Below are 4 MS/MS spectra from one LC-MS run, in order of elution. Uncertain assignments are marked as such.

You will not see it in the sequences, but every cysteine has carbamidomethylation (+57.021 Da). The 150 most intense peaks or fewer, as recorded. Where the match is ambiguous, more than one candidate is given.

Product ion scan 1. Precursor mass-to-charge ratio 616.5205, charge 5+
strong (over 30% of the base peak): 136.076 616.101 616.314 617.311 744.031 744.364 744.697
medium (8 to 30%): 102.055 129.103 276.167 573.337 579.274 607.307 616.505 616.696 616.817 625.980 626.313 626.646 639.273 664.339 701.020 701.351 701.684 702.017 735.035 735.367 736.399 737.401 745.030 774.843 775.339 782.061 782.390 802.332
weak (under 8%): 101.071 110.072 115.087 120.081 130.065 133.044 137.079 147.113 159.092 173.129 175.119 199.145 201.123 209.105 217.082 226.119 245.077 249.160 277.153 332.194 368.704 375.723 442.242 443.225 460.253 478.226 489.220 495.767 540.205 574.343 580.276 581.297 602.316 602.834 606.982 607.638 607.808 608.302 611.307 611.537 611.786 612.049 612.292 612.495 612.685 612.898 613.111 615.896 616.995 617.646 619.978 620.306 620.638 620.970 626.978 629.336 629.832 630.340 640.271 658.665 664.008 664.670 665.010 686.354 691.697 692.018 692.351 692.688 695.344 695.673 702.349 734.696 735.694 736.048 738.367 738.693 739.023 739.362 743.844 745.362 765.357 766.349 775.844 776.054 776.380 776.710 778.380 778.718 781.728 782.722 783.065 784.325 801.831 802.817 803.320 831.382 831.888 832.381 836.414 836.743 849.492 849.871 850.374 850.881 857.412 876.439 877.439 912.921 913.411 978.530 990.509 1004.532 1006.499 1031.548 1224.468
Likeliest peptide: CTLNRN(+0.98)ALRRPSYTNGPQEIYIQQGK
Conf.: very weak, 30%
Not ruled out: CTLN(+0.98)RNALRRPSYTNGPQEIYIQQGK [very weak, 20%]; CTLNRNALRRPSYTN(+0.98)GPQEIYIQQGK [very weak, 20%]; CTLNRNALRRPSYTNGPQEIYIQQGK via the M+1 peak [very weak, 15%]
Peak identities, assuming the first: 147.113 y1+; 332.194 y3+; 460.253 y4+; 573.337 y5+; 736.399 y6+; 368.704 y6++; 849.492 y7+; 978.530 y8+; 489.220 b4+; 831.382 b7+; 625.980 b16+++; 701.020 b18+++; 744.031 b19+++; 781.728 b20+++; 129.103 y1-H2O+; 442.242 y4-H2O+; 443.225 y4-NH3+; 133.044 a1+; 613.111 precursor-NH3^5; 101.071 Q immonium; 102.055 E immonium; 136.076 Y immonium; 137.079 Y immonium isotope; 574.343 y5+ isotope; 626.313 b16+++ isotope; 626.646 b16+++ 2nd isotope; 626.978 b16+++ 3rd isotope; 701.351 b18+++ isotope; 701.684 b18+++ 2nd isotope; 702.017 b18+++ 3rd isotope; 737.401 y6+ isotope; 744.364 b19+++ isotope; 744.697 b19+++ 2nd isotope; 745.030 b19+++ 3rd isotope; 782.061 b20+++ isotope; 782.390 b20+++ 2nd isotope; 782.722 b20+++ 3rd isotope; 832.381 b7+ isotope

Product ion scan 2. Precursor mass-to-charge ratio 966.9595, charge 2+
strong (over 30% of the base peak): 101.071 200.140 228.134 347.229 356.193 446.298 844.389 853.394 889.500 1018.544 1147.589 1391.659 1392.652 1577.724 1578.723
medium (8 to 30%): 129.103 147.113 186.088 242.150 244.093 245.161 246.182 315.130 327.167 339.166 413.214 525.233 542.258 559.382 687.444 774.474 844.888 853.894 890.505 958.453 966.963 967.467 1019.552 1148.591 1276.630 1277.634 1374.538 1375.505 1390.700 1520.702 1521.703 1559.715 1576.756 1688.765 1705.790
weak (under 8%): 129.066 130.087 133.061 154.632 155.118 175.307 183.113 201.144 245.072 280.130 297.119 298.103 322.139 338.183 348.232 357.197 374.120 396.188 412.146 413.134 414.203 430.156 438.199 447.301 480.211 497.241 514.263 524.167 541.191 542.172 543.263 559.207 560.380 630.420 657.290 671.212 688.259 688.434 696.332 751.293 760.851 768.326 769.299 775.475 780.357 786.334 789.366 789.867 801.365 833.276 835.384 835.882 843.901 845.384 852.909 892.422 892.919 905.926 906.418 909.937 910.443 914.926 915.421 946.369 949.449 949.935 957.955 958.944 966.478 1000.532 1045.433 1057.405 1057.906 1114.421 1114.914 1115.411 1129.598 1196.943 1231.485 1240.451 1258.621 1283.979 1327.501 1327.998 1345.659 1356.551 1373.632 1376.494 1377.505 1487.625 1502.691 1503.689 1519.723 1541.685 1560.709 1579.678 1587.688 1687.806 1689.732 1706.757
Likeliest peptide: NLQGEN(+0.98)EEEDSGAIVTVK
Conf.: very strong, 99%
Not ruled out: none found
Peak identities: 147.113 y1+; 246.182 y2+; 347.229 y3+; 446.298 y4+; 559.382 y5+; 630.420 y6+; 687.444 y7+; 774.474 y8+; 889.500 y9+; 1018.544 y10+; 1147.589 y11+; 1276.630 y12+; 1391.659 y13+; 696.332 y13++; 1520.702 y14+; 760.851 y14++; 1577.724 y15+; 789.366 y15++; 1705.790 y16+; 853.394 y16++; 909.937 y17++; 228.134 b2+; 356.193 b3+; 413.214 b4+; 542.258 b5+; 657.290 b6+; 786.334 b7+; 1374.538 b13+; 1487.625 b14+; 129.103 y1-H2O+; 130.087 y1-NH3+; 1000.532 y10-H2O+; 1258.621 y12-H2O+; 1502.691 y14-H2O+; 1559.715 y15-H2O+; 780.357 y15-H2O++; 1688.765 y16-NH3+; 844.389 y16-H2O++; 338.183 b3-H2O+; 339.166 b3-NH3+; 396.188 b4-NH3+; 525.233 b5-NH3+; 769.299 b7-NH3+; 200.140 a2+; 514.263 a5+; 957.955 precursor-H2O++; 958.453 precursor-NH3++; 966.963 precursor++; 129.066 internal GA; 186.088 internal QG; 242.150 internal LQ; 297.119 internal QGE-H2O; 315.130 internal QGE; 374.120 internal EN(+0.98)E; 430.156 internal QGEN(+0.98); 101.071 Q immonium; 201.144 a2+ isotope; 348.232 y3+ isotope; 357.197 b3+ isotope; 447.301 y4+ isotope; 543.263 b5+ isotope; 560.380 y5+ isotope; 775.475 y8+ isotope; 789.867 y15++ isotope; 844.888 y16-H2O++ isotope; 845.384 y16-H2O++ 2nd isotope; 853.894 y16++ isotope; 890.505 y9+ isotope; 910.443 y17++ isotope; 967.467 precursor++ isotope; 1019.552 y10+ isotope; 1148.591 y11+ isotope; 1277.634 y12+ isotope; 1392.652 y13+ isotope; 1503.689 y14-H2O+ isotope; 1521.703 y14+ isotope; 1560.709 y15-H2O+ isotope; 1578.723 y15+ isotope

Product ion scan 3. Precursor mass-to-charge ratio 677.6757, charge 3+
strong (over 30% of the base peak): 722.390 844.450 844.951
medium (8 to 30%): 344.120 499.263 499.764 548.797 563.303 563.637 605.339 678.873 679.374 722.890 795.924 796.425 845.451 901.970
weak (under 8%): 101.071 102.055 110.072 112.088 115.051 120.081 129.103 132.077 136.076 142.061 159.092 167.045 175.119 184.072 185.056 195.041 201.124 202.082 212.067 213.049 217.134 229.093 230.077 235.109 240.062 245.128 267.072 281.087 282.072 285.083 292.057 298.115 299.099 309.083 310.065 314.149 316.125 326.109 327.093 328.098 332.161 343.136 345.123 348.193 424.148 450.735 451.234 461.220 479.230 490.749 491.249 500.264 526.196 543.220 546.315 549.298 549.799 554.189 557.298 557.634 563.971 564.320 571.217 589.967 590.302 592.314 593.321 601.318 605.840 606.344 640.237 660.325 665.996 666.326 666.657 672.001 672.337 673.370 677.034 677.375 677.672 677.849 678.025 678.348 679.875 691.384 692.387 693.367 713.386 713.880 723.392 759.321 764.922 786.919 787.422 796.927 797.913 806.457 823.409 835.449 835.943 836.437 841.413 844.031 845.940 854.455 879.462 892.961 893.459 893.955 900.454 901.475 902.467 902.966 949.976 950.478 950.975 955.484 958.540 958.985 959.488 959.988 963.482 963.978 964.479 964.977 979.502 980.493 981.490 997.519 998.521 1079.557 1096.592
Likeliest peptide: NN(+0.98)NPFSFLVPPQESQRR
Conf.: strong, 85%
Not ruled out: N(+0.98)NNPFSFLVPPQESQRR [very weak, 10%]; NNN(+0.98)PFSFLVPPQESQRR [very weak, 5%]
Peak identities, assuming the first: 175.119 y1+; 546.315 y4+; 450.735 y7++; 997.519 y8+; 499.263 y8++; 1096.592 y9+; 548.797 y9++; 605.339 y10++; 722.390 y12++; 795.924 y13++; 844.450 y14++; 563.303 y14+++; 901.475 y15++; 601.318 y15+++; 958.985 y16++; 230.077 b2+; 344.120 b3+; 979.502 y8-H2O+; 980.493 y8-NH3+; 490.749 y8-NH3++; 1079.557 y9-NH3+; 713.386 y12-H2O++; 786.919 y13-H2O++; 835.449 y14-H2O++; 892.961 y15-NH3++; 949.976 y16-H2O++; 950.478 y16-NH3++; 212.067 b2-H2O+; 213.049 b2-NH3+; 326.109 b3-H2O+; 327.093 b3-NH3+; 424.148 b4-NH3+; 571.217 b5-NH3+; 202.082 a2+; 316.125 a3+; 672.001 precursor-NH3+++; 677.672 precursor+++; 217.134 internal PF-CO; 235.109 internal FS; 245.128 internal PF; 314.149 internal PFS-H2O; 332.161 internal PFS; 348.193 internal SFL; 479.230 internal PFSF; 592.314 internal PFSFL; 691.384 internal PFSFLV; 101.071 Q immonium; 102.055 E immonium; 112.088 R-NH3 immonium; 120.081 F immonium; 328.098 b3-NH3+ isotope; 345.123 b3+ isotope; 451.234 y7++ isotope; 491.249 y8-NH3++ isotope; 499.764 y8++ isotope; 500.264 y8++ 2nd isotope; 549.298 y9++ isotope; 549.799 y9++ 2nd isotope; 563.637 y14+++ isotope; 563.971 y14+++ 2nd isotope; 593.321 internal PFSFL isotope; 605.840 y10++ isotope; 606.344 y10++ 2nd isotope; 672.337 precursor-NH3+++ isotope; 692.387 internal PFSFLV isotope; 722.890 y12++ isotope; 723.392 y12++ 2nd isotope; 787.422 y13-H2O++ isotope; 796.425 y13++ isotope; 796.927 y13++ 2nd isotope; 844.951 y14++ isotope; 845.451 y14++ 2nd isotope; 893.459 y15-NH3++ isotope; 893.955 y15-NH3++ 2nd isotope; 901.970 y15++ isotope; 902.467 y15++ 2nd isotope; 902.966 y15++ 3rd isotope; 950.975 y16-NH3++ isotope; 959.488 y16++ isotope; 959.988 y16++ 2nd isotope; 981.490 y8-NH3+ isotope; 998.521 y8+ isotope

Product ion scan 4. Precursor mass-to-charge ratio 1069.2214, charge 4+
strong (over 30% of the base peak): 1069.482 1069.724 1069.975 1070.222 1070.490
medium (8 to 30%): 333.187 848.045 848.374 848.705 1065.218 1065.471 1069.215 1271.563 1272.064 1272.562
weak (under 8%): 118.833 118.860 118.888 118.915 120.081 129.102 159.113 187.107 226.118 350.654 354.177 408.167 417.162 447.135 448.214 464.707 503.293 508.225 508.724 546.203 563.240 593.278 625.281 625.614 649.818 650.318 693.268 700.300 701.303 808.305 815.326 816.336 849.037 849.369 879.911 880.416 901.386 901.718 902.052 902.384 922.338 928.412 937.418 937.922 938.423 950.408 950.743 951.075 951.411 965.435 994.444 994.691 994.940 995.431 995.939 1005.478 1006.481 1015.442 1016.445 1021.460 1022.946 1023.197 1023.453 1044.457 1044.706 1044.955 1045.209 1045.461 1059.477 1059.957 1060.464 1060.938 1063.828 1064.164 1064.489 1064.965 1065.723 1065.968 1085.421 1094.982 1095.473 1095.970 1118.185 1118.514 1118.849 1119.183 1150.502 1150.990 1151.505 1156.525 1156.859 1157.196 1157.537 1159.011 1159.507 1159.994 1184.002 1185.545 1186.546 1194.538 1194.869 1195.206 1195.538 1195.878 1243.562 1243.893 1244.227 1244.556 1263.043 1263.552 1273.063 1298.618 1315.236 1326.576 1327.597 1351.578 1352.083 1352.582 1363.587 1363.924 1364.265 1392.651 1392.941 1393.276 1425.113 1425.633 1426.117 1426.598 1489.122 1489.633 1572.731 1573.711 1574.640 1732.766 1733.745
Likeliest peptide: VSDDEFN(+0.98)NYKLVFCPQQAEDDKCGDIGISIDHDDGTR
Conf.: weak, 55%
Not ruled out: VSDDEFNN(+0.98)YKLVFCPQQAEDDKCGDIGISIDHDDGTR [weak, 40%]
Peak identities, assuming the first: 333.187 y3+; 448.214 y4+; 563.240 y5+; 700.300 y6+; 350.654 y6++; 815.326 y7+; 408.167 y7++; 928.412 y8+; 464.707 y8++; 1015.442 y9+; 508.225 y9++; 1185.545 y11+; 593.278 y11++; 1298.618 y12+; 649.818 y12++; 879.911 y16++; 937.418 y17++; 625.281 y17+++; 994.940 y18++; 1094.982 y20++; 1159.011 y21++; 1271.563 y23++; 848.045 y23+++; 1351.578 y24++; 901.386 y24+++; 1425.113 y25++; 950.408 y25+++; 1063.828 y28+++; 1118.185 y29+++; 1194.538 y31+++; 1243.562 y32+++; 1044.457 y36++++; 187.107 b2+; 417.162 b4+; 546.203 b5+; 693.268 b6+; 808.305 b7+; 922.338 b8+; 1085.421 b9+; 1326.576 b11+; 1425.633 b12+; 1572.731 b13+; 1732.766 b14+; 1150.502 y21-NH3++; 1263.043 y23-NH3++; 159.113 a2+; 1064.965 precursor-NH3++++; 1069.215 precursor++++; 226.118 internal PQ; 354.177 internal PQQ; 447.135 internal SDDE; 120.081 F immonium; 508.724 y9++ isotope; 625.614 y17+++ isotope; 650.318 y12++ isotope; 701.303 y6+ isotope; 816.336 y7+ isotope; 848.374 y23+++ isotope; 848.705 y23+++ 2nd isotope; 849.037 y23+++ 3rd isotope; 880.416 y16++ isotope; 901.718 y24+++ isotope; 902.052 y24+++ 2nd isotope; 902.384 y24+++ 3rd isotope; 937.922 y17++ isotope; 938.423 y17++ 2nd isotope; 950.743 y25+++ isotope; 951.075 y25+++ 2nd isotope; 951.411 y25+++ 3rd isotope; 1016.445 y9+ isotope; 1044.706 y36++++ isotope; 1044.955 y36++++ 2nd isotope; 1045.209 y36++++ 3rd isotope; 1064.164 y28+++ isotope; 1065.218 precursor-NH3++++ isotope; 1065.471 precursor-NH3++++ 2nd isotope; 1065.723 precursor-NH3++++ 3rd isotope; 1118.514 y29+++ isotope; 1118.849 y29+++ 2nd isotope; 1119.183 y29+++ 3rd isotope; 1159.507 y21++ isotope; 1186.546 y11+ isotope; 1194.869 y31+++ isotope; 1195.206 y31+++ 2nd isotope; 1195.538 y31+++ 3rd isotope; 1243.893 y32+++ isotope; 1244.227 y32+++ 2nd isotope; 1244.556 y32+++ 3rd isotope; 1263.552 y23-NH3++ isotope; 1272.064 y23++ isotope; 1272.562 y23++ 2nd isotope; 1273.063 y23++ 3rd isotope; 1352.083 y24++ isotope; 1352.582 y24++ 2nd isotope

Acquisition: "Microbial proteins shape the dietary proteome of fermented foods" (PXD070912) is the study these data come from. Experimental condition: material: tempeh; extract: SDS lysate, S-Trap tryptic peptides. Protease for the digest: trypsin. Fragmentation by HCD; spectra measured on Orbitrap Exploris 480.